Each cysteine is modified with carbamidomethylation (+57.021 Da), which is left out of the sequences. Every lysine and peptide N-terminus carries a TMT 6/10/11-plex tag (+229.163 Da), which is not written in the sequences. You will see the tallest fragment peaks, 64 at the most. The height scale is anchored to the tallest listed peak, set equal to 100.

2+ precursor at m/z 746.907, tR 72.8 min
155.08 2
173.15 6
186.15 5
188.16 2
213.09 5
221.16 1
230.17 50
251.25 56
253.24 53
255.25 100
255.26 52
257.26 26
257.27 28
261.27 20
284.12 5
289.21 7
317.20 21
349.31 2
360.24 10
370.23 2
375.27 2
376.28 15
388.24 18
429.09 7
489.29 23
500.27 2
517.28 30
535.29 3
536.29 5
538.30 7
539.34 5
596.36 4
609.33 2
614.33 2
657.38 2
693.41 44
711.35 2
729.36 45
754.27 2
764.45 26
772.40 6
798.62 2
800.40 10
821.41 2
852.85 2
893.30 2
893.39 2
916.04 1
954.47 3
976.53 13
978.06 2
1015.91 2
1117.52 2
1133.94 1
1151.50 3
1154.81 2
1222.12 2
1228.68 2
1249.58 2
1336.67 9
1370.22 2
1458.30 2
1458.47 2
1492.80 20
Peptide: SAEPDAPGYK [0.99]
Elemental formula: C61[13C]8H107N13[15N]2O21 | Bonds covered: 9 of 9 | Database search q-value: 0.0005 | Organism: Cyprinodon variegatus | Precursor neutral mass: 1491.799 Da | Order not shown by the fragments: none
Labelled peaks:
376.28,y1
539.34,y2
596.36,y3
693.41,y4
764.45,y5
976.53,y7
317.20,b1
388.24,b2
517.28,b3
614.33,b4
729.36,b5
800.40,b6
954.47,b8
370.23,b2-H2O
711.35,b5-H2O
289.21,a1
360.24,a2
489.29,a3
772.40,a6
1492.80,p
284.12,int. PDA
230.17,whole tag

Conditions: The sample derives from Cyprinodon variegatus. Digested with trypsin. The data come from LTQ Orbitrap Elite.